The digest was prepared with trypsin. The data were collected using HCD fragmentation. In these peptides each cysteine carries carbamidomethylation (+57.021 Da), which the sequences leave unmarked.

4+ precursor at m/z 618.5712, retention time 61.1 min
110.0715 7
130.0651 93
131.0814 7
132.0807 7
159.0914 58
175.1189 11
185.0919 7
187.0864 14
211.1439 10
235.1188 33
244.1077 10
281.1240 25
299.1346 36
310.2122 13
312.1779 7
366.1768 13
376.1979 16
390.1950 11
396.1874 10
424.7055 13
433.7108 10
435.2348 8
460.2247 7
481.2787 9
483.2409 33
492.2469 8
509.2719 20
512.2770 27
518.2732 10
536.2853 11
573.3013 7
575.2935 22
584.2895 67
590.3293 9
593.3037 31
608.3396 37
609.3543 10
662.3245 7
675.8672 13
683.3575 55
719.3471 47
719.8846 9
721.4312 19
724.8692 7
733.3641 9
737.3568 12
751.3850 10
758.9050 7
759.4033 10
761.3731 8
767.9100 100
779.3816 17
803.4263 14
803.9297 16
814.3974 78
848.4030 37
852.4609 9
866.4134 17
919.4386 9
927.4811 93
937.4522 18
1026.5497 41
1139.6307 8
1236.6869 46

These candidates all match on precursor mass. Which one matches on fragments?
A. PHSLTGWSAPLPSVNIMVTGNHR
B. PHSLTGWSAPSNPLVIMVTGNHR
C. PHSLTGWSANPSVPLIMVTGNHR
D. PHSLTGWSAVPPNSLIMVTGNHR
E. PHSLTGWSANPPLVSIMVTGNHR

Answer B: PHSLTGWSAPSNPLVIMVTGNHR.

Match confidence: 98%
Fragment annotation: 110.07 is imm(H); 159.09 is imm(W); 175.12 is y1; 185.09 is int. PS; 211.14 is int. PL; 235.12 is b2; 244.11 is int. GW; 281.12 is int. PSN-18; 299.13 is int. PSN; 310.21 is int. PLV; 312.18 is y2; 390.20 is b7^2; 396.19 is int. PSNP; 424.71 is b8-18^2; 433.71 is b8^2; 435.23 is b4; 460.22 is b9-18^2; 483.24 is y4; 509.27 is int. PSNPL; 512.28 is y14^3; 518.27 is b5-18; 536.29 is b5; 575.29 is b6-18; 584.29 is y5; 593.30 is b6; 608.34 is int. PSNPLV; 675.87 is y12^2; 683.36 is y6; 751.39 is a7; 758.91 is y14-18^2; 759.40 is y14-17^2; 761.37 is b7-18; 767.91 is y14^2; 779.38 is b7; 803.43 is y15^2; 803.93 is y15^2 isotope; 814.40 is y7; 848.40 is b8-18; 866.41 is b8; 919.44 is b9-18; 927.48 is y8; 937.45 is b9; 1026.55 is y9; 1139.63 is y10; 1236.69 is y11